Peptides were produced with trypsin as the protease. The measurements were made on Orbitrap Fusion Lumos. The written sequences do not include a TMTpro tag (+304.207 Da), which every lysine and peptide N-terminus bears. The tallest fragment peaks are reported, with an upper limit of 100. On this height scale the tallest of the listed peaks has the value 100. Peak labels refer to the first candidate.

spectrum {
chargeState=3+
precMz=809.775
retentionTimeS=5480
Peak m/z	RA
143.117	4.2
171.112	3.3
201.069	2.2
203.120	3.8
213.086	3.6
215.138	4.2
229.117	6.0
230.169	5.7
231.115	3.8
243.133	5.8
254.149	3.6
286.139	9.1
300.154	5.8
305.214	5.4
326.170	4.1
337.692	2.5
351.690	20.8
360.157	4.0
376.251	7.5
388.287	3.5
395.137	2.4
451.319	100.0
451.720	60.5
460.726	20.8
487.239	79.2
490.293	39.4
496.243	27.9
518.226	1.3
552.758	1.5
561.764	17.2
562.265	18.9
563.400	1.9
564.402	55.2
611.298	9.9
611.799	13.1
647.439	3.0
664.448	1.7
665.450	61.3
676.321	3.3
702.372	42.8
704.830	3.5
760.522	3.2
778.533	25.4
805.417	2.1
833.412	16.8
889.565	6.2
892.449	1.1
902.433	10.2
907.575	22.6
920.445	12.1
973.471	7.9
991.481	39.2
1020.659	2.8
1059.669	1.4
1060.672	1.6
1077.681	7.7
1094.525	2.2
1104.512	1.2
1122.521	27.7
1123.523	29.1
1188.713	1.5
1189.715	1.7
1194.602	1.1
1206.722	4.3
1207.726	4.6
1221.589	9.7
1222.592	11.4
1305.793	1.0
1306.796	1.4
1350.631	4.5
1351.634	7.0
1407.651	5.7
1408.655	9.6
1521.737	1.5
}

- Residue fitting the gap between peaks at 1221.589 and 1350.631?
  The interval measures 129.042 and matches glutamate (E), residue mass 129.043.

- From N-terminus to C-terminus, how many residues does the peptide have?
  Length: 17 residues.

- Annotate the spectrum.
  GI-CO internal (143.117), GI internal (171.112), MV-CO internal (203.120), PD internal (213.086), LT internal (215.138), VE internal (229.117), MV internal (231.115), IE internal (243.133), VEG internal (286.139), EGI internal (300.154), tag ion (305.214), MVE internal (360.157), b1 (376.251), y1 (451.319), b2 (490.293), y2 (564.402), y3-H2O (647.439), y3 (665.450), b4 (702.372), y4-H2O (760.522), y4 (778.533), a5 (805.417), b5 (833.412), y5-H2O (889.565), a6 (892.449), b6-H2O (902.433), y5 (907.575), b6 (920.445), b7-H2O (973.471), b7 (991.481), y6 (1020.659), y7-H2O (1059.669), y7-H2O+i (1060.672), y7 (1077.681), a8 (1094.525), b8-H2O (1104.512), b8 (1122.521), b8+i (1123.523), y8-H2O (1188.713), y8-H2O+i (1189.715), y8 (1206.722), y8+i (1207.726), b9 (1221.589), b9+i (1222.592), y9 (1305.793), y9+i (1306.796), b10 (1350.631), b10+i (1351.634), b11 (1407.651), b11+i (1408.655)

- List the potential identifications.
  ANPDMSAMVEGIELTLK - secure

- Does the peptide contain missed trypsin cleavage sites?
  Zero.

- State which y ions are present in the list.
  y1, y2, y3, y4, y5, y6, y7, y8 and y9.

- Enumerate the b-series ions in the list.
  b1, b2, b4, b5, b6, b7, b8, b9, b10 and b11.

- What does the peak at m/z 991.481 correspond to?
  The m/z 991.481 peak is b7, meaning the first 7 residues (ANPDMSA), charge 1+.